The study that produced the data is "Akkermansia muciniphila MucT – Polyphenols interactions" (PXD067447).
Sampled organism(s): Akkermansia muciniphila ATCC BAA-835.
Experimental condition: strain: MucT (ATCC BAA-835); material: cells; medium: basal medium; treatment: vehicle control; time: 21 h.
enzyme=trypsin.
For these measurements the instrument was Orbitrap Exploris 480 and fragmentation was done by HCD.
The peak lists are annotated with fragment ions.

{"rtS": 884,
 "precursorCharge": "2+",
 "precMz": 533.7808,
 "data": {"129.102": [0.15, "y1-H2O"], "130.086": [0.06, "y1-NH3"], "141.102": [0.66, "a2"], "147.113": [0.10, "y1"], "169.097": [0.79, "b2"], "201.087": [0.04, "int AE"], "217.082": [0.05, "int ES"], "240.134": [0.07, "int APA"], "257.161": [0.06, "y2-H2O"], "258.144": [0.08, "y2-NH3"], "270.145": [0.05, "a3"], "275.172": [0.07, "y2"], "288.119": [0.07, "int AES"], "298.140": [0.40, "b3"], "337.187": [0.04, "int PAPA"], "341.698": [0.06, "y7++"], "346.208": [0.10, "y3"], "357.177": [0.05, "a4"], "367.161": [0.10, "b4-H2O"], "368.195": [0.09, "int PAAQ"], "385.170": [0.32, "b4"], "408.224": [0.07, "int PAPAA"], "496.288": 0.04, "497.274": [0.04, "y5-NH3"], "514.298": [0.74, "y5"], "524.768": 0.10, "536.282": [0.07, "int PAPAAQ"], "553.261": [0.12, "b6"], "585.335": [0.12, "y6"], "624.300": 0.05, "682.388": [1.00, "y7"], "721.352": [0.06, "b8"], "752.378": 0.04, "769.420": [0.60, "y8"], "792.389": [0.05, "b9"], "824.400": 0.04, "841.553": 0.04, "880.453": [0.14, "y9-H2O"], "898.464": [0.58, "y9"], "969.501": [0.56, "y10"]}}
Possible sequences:
1. PAESPAPAAQK	firm
Elemental formula: C46H75N13O16; Calculated mass: 1065.5455 Da; Explained intensity: 96%; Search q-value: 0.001; Cleavage: one end was not made by the enzyme